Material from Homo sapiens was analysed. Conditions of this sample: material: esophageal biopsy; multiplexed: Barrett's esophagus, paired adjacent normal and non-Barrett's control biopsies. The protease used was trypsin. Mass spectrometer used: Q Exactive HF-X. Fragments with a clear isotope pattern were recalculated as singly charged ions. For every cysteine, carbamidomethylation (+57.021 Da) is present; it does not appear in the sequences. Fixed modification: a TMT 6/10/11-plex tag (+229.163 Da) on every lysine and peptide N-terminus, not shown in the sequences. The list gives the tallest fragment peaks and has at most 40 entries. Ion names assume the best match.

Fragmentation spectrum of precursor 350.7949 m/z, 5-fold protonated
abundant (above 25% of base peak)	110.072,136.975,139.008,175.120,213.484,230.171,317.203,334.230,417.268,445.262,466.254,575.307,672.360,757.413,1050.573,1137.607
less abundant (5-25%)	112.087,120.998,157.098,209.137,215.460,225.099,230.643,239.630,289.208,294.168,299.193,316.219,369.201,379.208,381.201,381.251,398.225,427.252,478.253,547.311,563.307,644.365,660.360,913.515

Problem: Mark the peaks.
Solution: 175.120: y1, 369.201: y3, 466.254: y4, 563.307: y5, 660.360: y6, 757.413: y7, 379.208: y7++, 913.515: y8, 1050.573: y9, 1137.607: y10, 317.203: b1, 445.262: b2, 294.168: y2-H2O, 427.252: b2-H2O, 289.208: a1, 417.268: a2, 225.099: SH internal, 381.201: SHR internal, 478.253: PSHR internal, 575.307: PSHRP internal, 672.360: PSHRPP internal, 110.072: immonium H, 112.087: immonium R-NH3, 230.171: intact tag

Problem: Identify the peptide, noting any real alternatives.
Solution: SQAPSHRPPPPGHR, 0.99

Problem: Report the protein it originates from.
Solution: T-cell surface antigen CD2 (CD2, P06729), residues 290 to 303.

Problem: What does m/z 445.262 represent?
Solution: Peak m/z 445.262 -> b2: the first 2 residues (SQ), charge 1+.